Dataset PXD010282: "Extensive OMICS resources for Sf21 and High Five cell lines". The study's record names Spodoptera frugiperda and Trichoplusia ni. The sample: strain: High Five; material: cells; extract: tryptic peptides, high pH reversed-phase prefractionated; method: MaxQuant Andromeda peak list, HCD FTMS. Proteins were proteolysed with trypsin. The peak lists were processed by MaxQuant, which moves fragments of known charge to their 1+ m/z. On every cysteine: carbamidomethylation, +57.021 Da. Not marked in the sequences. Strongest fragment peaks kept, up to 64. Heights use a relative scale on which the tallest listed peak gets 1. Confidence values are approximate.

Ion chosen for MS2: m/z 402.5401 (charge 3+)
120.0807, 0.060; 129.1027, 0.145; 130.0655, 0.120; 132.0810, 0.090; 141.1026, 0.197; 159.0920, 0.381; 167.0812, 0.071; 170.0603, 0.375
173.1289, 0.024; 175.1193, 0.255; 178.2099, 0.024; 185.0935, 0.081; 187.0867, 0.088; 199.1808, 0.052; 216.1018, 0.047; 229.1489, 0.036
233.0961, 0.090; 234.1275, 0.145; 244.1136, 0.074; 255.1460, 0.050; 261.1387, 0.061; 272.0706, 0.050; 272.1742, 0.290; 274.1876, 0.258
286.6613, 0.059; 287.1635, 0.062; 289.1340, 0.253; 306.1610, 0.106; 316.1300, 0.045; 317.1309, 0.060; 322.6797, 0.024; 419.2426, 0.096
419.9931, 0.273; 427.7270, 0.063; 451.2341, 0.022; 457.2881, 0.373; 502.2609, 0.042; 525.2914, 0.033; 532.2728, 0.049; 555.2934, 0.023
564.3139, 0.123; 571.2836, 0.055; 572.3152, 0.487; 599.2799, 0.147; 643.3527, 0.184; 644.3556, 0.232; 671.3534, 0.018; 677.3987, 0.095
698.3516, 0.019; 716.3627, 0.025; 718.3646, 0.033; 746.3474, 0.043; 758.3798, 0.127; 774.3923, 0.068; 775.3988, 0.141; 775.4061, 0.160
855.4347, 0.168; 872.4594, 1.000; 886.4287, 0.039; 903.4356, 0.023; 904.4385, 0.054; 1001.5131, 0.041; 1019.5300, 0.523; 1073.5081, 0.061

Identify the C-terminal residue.
Arginine, symbol R.

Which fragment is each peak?
y1 +R 175.1193, y2 +V 274.1876, y4 +EE 532.2728, y6 +SR 775.4061, y7 +P 872.4594, y8 +F 1019.5300, y5-NH3 671.3534, y6-NH3 758.3798, y7-NH3 855.4347, y7-H2O^2 427.7270, y8-H2O 1001.5131, a2 306.1610, PSREE internal 599.2799, PSREEV internal 698.3516, imm(F) 120.0807, imm(W) 159.0920

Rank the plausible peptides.
- WFPSREEVR: confident, 99%

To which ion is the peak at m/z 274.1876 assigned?
mz=274.1876; ion=y2; description=the last 2 residues (VR), charge 1+

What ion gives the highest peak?
At m/z 872.4594 the ion is y7, which denotes the last 7 residues (PSREEVR), charge 1+.

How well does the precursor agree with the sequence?
The computed m/z is 402.5402; the error is therefore -0.4 ppm.

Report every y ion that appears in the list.
y1, y2, y4, y6, y7 and y8.